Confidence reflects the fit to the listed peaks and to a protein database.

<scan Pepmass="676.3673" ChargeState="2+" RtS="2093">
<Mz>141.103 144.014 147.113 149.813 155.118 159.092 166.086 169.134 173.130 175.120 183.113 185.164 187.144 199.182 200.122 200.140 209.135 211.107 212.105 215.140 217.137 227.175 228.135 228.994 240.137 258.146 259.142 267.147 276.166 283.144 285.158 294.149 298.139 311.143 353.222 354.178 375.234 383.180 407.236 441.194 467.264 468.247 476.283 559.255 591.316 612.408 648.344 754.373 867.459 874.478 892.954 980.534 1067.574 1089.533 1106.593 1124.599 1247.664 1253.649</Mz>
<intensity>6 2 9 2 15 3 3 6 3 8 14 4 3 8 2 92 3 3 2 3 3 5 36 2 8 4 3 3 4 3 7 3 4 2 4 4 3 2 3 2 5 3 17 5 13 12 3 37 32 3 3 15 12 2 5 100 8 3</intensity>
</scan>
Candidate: NIGSLLYDTVTR - confident
Mods: none
Precursor mass error: +4.2 ppm
Cleavages seen: 10 of 11
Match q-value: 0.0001
Neutral mass: 1350.720 Da
Residues whose order the peaks leave open: N1-I2
Labelled peaks: 175.12 = y1 | 199.18 = internal-LL-CO | 200.14 = a2 | 211.11 = b2-NH3 | 227.18 = internal-LL | 228.14 = b2 | 240.14 = internal-IGS-H2O | 258.15 = internal-IGS | 259.14 = y2-NH3 | 267.15 = b3-H2O | 276.17 = y2 | 285.16 = b3 | 354.18 = b4-H2O | 375.23 = y3 | 467.26 = b5-H2O | 468.25 = b5-NH3 | 476.28 = y4 | 591.32 = y5 | 754.37 = y6 | 867.46 = y7 | 980.53 = y8 | 1067.57 = y9 | 1106.59 = y10-H2O | 1124.60 = y10

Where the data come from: Sample details: organism: Plasmodium falciparum; strain: NF54; extract: streptavidin pull-down of biotinylated proteins; method: nanoLC-MS/MS Orbitrap Exploris 480 DDA positive mode. Enzymatic digestion was performed using trypsin. Fragmentation mode: HCD.